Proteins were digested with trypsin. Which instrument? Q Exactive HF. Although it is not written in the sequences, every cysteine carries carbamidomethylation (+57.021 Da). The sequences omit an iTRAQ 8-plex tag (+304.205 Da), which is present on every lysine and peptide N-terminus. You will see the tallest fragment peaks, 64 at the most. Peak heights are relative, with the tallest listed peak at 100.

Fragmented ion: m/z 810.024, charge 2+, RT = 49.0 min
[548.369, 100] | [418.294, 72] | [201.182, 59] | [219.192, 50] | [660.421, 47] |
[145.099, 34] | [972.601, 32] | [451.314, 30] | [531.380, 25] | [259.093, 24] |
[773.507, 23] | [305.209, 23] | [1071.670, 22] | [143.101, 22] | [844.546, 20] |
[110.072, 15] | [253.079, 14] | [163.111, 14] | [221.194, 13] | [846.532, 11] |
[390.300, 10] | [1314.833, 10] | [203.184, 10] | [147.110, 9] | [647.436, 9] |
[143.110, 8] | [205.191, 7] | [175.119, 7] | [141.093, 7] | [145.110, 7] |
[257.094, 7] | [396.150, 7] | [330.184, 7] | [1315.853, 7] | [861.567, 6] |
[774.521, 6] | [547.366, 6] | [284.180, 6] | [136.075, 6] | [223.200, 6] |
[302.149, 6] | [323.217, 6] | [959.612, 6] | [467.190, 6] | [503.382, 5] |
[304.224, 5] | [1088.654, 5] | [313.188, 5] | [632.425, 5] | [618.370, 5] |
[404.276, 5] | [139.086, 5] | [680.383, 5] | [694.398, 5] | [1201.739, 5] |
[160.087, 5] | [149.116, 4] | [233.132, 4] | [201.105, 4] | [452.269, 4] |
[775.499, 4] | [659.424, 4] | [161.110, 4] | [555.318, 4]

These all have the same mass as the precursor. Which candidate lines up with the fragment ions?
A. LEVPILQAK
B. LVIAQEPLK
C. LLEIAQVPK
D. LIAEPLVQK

Best fit: C
How many b and y ions match? 3 for A, 3 for B, 15 for C and 5 for D.

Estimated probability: 99%
Matched peaks:
451.31: y1
548.37: y2
647.44: y3
775.50: y4
846.53: y5
959.61: y6
1088.65: y7
1201.74: y8
418.29: b1
531.38: b2
660.42: b3
773.51: b4
844.55: b5
972.60: b6
1071.67: b7
390.30: a1
503.38: a2
632.43: a3
313.19: IAQ internal
305.21: intact tag